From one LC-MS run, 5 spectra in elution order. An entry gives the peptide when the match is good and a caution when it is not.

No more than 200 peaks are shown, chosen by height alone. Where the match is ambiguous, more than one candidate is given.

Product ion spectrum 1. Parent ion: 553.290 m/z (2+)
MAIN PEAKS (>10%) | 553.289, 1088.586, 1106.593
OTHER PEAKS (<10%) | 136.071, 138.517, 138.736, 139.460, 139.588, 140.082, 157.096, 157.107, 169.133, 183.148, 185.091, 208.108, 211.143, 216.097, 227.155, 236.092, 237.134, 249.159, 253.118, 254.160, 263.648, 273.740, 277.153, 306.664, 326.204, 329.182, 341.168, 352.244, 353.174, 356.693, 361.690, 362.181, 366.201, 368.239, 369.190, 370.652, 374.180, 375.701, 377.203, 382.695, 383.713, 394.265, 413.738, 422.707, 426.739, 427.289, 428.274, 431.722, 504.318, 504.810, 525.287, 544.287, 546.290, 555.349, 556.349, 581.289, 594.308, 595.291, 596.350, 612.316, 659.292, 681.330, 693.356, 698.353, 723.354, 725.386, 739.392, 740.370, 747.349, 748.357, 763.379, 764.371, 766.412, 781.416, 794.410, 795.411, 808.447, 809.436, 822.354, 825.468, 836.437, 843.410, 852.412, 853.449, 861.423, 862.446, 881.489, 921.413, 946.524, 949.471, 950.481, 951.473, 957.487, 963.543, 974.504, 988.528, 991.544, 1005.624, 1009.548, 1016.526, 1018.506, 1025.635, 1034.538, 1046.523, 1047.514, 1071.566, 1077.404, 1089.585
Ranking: {"RPRDSQLYA": "fairly confident"}
Modifications: none
Protein's organism: Homo sapiens
Measured neutral mass: 1104.565 Da
Fragment ions: 253.12 is y2; 366.20 is y3; 581.29 is y5; 852.41 is y7; 949.47 is y8; 254.16 is b2; 525.29 is b4; 612.32 is b5; 306.66 is b5++; 740.37 is b6; 1016.53 is b8; 237.13 is b2-NH3; 594.31 is b5-H2O; 595.29 is b5-NH3; 723.35 is b6-NH3; 361.69 is b6-H2O++; 362.18 is b6-NH3++; 836.44 is b7-NH3; 988.53 is a8; 544.29 is parent-H2O++; 553.29 is parent++; 950.48 is y8 isotope

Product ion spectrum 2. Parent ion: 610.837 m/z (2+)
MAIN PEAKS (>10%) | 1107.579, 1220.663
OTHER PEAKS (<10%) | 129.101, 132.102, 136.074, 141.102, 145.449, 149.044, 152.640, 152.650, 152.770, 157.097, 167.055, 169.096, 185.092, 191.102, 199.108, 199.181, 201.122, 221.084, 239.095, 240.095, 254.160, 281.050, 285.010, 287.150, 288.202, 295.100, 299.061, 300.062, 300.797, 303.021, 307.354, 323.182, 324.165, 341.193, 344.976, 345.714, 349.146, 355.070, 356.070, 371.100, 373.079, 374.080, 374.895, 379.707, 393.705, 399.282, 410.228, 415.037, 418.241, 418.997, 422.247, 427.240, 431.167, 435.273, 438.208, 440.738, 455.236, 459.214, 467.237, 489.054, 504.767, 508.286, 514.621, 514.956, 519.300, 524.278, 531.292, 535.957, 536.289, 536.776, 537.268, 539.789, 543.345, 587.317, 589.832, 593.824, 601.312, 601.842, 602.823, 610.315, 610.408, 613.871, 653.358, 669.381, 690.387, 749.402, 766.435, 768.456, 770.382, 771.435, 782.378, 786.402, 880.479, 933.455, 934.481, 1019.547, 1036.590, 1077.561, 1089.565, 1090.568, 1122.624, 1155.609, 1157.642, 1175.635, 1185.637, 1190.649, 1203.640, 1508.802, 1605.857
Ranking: {"SPRNPPHFRL": "fairly confident"}
Modifications: none
Protein's organism: Homo sapiens
Measured neutral mass: 1219.659 Da
Fragment ions: 132.10 is y1; 288.20 is y2; 435.27 is y3; 669.38 is y5; 766.44 is y6; 880.48 is y7; 440.74 is y7++; 1036.59 is y8; 185.09 is b2; 341.19 is b3; 455.24 is b4; 786.40 is b7; 393.71 is b7++; 933.46 is b8; 467.24 is b8++; 1089.57 is b9; 418.24 is y3-NH3; 749.40 is y6-NH3; 1019.55 is y8-NH3; 323.18 is b3-H2O; 324.17 is b3-NH3; 438.21 is b4-NH3; 536.29 is b9-H2O++; 536.78 is b9-NH3++; 157.10 is a2; 427.24 is a4; 601.84 is parent-H2O++; 1220.66 is parent; 1090.57 is b9 isotope

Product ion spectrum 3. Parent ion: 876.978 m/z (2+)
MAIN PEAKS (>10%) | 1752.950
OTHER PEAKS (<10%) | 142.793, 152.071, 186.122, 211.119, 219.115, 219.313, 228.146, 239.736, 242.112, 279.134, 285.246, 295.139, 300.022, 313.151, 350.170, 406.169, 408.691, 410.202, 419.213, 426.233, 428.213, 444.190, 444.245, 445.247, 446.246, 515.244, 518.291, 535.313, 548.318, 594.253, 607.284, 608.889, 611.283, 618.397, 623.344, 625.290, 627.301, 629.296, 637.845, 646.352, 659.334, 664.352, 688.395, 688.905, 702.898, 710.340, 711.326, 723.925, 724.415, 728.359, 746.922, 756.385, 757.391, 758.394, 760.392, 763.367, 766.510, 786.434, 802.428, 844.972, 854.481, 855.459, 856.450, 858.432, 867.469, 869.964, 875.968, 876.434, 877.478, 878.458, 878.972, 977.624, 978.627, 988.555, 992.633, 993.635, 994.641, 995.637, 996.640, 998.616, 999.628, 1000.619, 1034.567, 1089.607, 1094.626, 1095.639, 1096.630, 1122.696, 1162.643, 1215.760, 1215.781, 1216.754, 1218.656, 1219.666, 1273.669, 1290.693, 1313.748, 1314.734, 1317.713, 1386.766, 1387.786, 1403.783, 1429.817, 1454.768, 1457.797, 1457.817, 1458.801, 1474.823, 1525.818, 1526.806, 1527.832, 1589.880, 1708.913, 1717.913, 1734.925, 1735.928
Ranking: {"ARAHVETLRQQLAPY": "tentative"}
Measured neutral mass: 1751.941 Da
Fragment ions: 279.13 is y2; 350.17 is y3; 988.56 is y8; 1089.61 is y9; 1218.66 is y10; 1317.71 is y11; 1454.77 is y12; 1525.82 is y13; 228.15 is b2; 535.31 is b5; 664.35 is b6; 1034.57 is b9; 1162.64 is b10; 1290.69 is b11; 1403.78 is b12; 1474.82 is b13; 786.43 is b14++; 445.25 is y4-H2O; 858.43 is y7-NH3; 211.12 is b2-NH3; 419.21 is b4-NH3; 518.29 is b5-NH3; 646.35 is b6-H2O; 1273.67 is b11-NH3; 1386.77 is b12-NH3; 1457.80 is b13-NH3; 1752.95 is parent; 446.25 is y4-H2O isotope; 1219.67 is y10 isotope; 1458.80 is b13-NH3 isotope

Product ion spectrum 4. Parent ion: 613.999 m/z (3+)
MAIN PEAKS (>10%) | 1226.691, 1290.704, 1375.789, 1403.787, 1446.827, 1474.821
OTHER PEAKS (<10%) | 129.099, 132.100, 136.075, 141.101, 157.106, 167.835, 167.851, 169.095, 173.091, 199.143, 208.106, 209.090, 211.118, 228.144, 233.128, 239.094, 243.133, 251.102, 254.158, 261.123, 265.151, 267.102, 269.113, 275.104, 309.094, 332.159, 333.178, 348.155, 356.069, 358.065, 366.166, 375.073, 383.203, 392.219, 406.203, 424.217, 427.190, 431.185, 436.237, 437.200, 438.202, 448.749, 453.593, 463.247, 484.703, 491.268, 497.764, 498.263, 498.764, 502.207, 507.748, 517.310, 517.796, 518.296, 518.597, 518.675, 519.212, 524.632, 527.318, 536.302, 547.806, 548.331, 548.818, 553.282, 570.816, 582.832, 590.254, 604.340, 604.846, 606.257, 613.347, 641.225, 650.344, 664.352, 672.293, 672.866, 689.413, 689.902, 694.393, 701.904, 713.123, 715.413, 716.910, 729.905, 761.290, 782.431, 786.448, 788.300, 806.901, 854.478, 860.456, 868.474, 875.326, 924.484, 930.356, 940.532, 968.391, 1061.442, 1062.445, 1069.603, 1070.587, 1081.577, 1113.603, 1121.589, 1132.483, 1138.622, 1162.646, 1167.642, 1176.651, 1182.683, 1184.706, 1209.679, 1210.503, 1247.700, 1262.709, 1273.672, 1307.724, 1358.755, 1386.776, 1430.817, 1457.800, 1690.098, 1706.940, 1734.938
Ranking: {"ARAHVETLRQQLAPYS": "fairly confident"}
Modifications: none
Protein's organism: Bos taurus
Measured neutral mass: 1838.975 Da
Fragment ions: 269.11 is y2; 366.17 is y3; 437.20 is y4; 228.14 is b2; 436.24 is b4; 664.35 is b6; 383.20 is b7++; 517.80 is b9++; 1162.65 is b10; 1290.70 is b11; 1403.79 is b12; 1474.82 is b13; 786.45 is b14++; 1734.94 is b15; 251.10 is y2-H2O; 348.16 is y3-H2O; 211.12 is b2-NH3; 1273.67 is b11-NH3; 1457.80 is b13-NH3; 1262.71 is a11; 1375.79 is a12; 1446.83 is a13; 1706.94 is a15; 233.13 is int PY-CO; 261.12 is int PY; 332.16 is int APY; 136.08 is immonium Y; 438.20 is y4 isotope

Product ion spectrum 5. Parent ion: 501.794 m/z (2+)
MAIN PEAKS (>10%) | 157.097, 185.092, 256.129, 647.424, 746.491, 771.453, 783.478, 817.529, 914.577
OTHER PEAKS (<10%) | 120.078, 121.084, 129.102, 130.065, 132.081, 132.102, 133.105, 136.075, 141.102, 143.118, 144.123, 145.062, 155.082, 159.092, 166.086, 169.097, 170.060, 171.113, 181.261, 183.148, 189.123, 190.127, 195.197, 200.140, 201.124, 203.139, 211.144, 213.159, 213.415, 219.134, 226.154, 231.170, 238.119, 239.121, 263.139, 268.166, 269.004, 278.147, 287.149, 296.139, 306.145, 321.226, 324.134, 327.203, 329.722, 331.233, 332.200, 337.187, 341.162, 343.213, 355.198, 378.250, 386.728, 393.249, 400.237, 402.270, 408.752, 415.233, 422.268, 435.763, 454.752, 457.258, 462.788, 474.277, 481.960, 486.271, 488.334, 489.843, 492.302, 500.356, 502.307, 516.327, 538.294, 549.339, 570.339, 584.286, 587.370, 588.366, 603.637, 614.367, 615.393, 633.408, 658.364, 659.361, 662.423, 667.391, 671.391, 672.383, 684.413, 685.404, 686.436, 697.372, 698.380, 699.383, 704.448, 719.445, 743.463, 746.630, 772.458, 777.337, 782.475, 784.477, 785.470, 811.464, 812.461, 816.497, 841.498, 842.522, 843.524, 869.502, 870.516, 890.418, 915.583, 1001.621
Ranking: {"WPGLFAKAL": "fairly confident"}
Modifications: none
Protein's organism: Homo sapiens
Measured neutral mass: 1001.573 Da
Fragment ions: 132.10 is y1; 203.14 is y2; 331.23 is y3; 402.27 is y4; 549.34 is y5; 662.42 is y6; 719.45 is y7; 816.50 is y8; 408.75 is y8++; 341.16 is b3; 400.24 is y8-NH3++; 159.09 is immonium W; 133.11 is y1 isotope
Likely co-fragmented peptide: SPAVFRLVL [z=2] - 185.09 is b2; 231.17 is y2; 256.13 is b3; 355.20 is b4; 500.36 is y4; 647.42 is y5; 658.36 is b6; 746.49 is y6; 771.45 is b7; 817.53 is y7; 870.52 is b8; 914.58 is y8

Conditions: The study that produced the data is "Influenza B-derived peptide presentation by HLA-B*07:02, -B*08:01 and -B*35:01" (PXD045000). The biological material was derived from Homo sapiens. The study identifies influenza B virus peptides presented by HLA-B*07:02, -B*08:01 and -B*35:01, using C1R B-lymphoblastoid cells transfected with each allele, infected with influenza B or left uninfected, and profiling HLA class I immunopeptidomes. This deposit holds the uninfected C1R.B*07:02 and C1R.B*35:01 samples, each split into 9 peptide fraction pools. Sample details: strain: C1R.B*07:02; material: B-lymphoblastoid cells; genotype: transfected with HLA-B*07:02; treatment: uninfected; extract: HLA class I peptides immunopurified with W6/32 antibody; fraction: pool 7. Protease digestion: not performed. These spectra were measured on Q Exactive.